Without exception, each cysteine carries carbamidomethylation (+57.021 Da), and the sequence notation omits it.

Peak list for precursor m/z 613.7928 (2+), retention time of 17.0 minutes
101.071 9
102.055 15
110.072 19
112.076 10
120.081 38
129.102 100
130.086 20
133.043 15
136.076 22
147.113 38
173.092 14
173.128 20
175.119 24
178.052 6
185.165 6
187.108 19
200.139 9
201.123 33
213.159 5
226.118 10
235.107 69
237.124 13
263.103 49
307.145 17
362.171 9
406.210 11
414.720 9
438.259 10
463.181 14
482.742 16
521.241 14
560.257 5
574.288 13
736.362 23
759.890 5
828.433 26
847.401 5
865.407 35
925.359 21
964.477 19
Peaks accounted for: y1-H2O at 129.102; a2 at 235.107; b2 at 263.103; y1 at 147.113; imm. F at 120.081; y7 at 865.407; y6 at 736.362; y1-NH3 at 130.086; y8 at 964.477; y2 at 307.145; y8++ at 482.742; imm. C(cam) at 133.043; imm. E at 102.055; y4 at 521.241; y3 at 406.210; b3 at 362.171; y7-H2O at 847.401
Proposed sequence: DFVESKDVCK (confidence 0.99)
Formula: C52H83N13O19S | Calculated mass: 1225.5649 Da | Precursor error: +5.0 ppm | Protein: Albumin (ALB, P02768) | Protein positions: 332-341 | Measured neutral mass: 1225.571 Da | Order taken from the database: D1-F2, S5-K6

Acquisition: Sample: Homo sapiens. Macrophage culture supernatants separated by size-exclusion centrifugation: 100 kDa retentate (extracellular vesicles) and 10 kDa-concentrated flow-through (rest-secretome); proteins digested and analysed by LC-MS/MS on a Q Exactive. Sample details: material: macrophage secretome; strain: primary macrophages; method: LC-MS/MS, Q Exactive. Frag. method: HCD.